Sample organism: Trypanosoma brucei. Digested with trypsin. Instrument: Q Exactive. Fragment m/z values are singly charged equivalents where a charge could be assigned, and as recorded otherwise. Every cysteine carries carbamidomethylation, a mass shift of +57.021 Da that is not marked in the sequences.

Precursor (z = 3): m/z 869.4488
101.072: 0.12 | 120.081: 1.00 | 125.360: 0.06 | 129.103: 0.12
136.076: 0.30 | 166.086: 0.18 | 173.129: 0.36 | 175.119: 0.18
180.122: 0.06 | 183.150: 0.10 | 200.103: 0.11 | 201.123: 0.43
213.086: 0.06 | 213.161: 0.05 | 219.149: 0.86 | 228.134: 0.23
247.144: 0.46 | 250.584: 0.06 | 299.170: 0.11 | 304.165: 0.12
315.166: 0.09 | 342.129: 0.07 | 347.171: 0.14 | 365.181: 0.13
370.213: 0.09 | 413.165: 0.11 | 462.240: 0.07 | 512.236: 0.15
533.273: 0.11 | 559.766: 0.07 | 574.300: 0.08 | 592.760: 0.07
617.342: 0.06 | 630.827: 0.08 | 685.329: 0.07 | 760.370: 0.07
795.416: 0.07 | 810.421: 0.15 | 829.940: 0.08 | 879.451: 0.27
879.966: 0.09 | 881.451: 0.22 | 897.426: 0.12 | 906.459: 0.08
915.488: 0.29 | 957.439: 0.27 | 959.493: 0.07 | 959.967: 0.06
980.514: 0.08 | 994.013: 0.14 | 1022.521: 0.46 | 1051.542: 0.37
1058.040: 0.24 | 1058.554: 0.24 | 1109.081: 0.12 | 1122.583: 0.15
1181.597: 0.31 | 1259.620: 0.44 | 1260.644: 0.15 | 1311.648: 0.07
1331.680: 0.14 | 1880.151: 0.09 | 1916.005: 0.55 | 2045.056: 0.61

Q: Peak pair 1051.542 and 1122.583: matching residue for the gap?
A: Gap of 71.041 observed, consistent with residue mass 71.037 for alanine (A).

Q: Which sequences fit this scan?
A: FVGSTAGASAVGSAIAHAAVASAAASTFR [0.99]

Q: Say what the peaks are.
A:
175.119 → y_1
810.421 → y_8
881.451 → y_9
980.514 → y_10
1051.542 → y_11
1122.583 → y_12
829.940 → y_18²⁺
879.451 → y_19²⁺
1916.005 → y_21
994.013 → y_22²⁺
1022.521 → y_23²⁺
1058.040 → y_24²⁺
247.144 → b_2
304.165 → b_3
906.459 → y_20-NH3²⁺
760.370 → b_9-H2O
219.149 → a_2
200.103 → int AGA
228.134 → int AVG
315.166 → int SAVG
120.081 → imm F

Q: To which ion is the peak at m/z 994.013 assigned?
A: That peak, m/z 994.013, is y_22²⁺: the last 22 residues (ASAVGSAIAHAAVASAAASTFR), charge 2+.

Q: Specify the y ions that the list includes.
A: y1, y8, y9, y10, y11, y12, y18, y19, y21, y22, y23 and y24.